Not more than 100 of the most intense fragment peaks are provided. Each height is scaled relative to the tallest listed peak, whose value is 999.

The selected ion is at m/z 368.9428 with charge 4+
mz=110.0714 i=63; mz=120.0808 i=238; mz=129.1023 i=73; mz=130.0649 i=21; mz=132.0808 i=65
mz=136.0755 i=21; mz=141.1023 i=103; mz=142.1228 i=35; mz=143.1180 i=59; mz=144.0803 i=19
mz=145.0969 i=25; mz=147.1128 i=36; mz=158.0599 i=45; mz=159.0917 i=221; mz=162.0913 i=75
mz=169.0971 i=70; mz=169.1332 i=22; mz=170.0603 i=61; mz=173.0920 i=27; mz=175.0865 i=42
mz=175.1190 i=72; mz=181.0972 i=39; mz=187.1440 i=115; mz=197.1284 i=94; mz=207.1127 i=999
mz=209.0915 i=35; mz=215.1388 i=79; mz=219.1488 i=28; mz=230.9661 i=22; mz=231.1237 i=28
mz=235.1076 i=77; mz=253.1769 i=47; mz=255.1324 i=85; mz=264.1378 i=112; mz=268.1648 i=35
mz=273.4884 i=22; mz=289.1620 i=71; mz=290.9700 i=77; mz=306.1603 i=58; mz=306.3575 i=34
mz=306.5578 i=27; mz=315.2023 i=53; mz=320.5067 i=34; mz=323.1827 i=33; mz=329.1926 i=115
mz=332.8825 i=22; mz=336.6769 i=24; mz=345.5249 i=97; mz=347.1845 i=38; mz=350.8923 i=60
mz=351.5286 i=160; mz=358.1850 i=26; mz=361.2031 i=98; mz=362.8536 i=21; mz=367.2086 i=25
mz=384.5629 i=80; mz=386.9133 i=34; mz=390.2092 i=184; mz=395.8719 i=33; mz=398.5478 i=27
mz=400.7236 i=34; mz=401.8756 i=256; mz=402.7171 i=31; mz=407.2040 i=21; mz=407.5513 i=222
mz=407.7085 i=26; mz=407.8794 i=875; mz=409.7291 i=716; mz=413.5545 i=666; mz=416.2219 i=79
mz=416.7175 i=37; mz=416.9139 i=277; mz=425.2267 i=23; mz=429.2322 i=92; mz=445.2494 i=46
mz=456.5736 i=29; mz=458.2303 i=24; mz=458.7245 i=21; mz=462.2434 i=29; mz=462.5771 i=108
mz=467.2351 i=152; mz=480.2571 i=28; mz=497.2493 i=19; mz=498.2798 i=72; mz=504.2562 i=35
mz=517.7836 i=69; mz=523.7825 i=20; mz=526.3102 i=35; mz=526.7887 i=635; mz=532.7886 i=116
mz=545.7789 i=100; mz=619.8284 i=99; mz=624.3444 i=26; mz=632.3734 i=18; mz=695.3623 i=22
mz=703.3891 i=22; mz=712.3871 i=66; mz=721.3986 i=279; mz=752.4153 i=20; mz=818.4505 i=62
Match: SFWGSRPKHTGGR, 0.99
Elemental formula: C65H97N23O17
Calculated mass: 1471.7433 Da
Share of listed intensity explained: 40%
Measured neutral mass: 1471.742 Da
Residues whose order the peaks leave open: S5-R6, P7-K8
Assignments: H immonium 110.0714, F immonium 120.0808, W immonium 159.0917, y1 175.1190, a2 207.1127, b2 235.1076, y5-18^2 255.1324, y5^2 264.1378, y3 289.1620, y12^4 347.1845, y10^3 351.5286, internal KHT 367.2086, y4 390.2092, y11^3 413.5545, y12^3 462.5771, y9^2 498.2798, y10-18^2 517.7836, y10^2 526.7887, y11^2 619.8284, y7 752.4153

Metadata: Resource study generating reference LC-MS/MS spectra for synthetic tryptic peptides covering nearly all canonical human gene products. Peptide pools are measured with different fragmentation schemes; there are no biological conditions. Conditions of this sample: run type: standard. Precursor fragmentation: HCD. Source: synthetic peptides.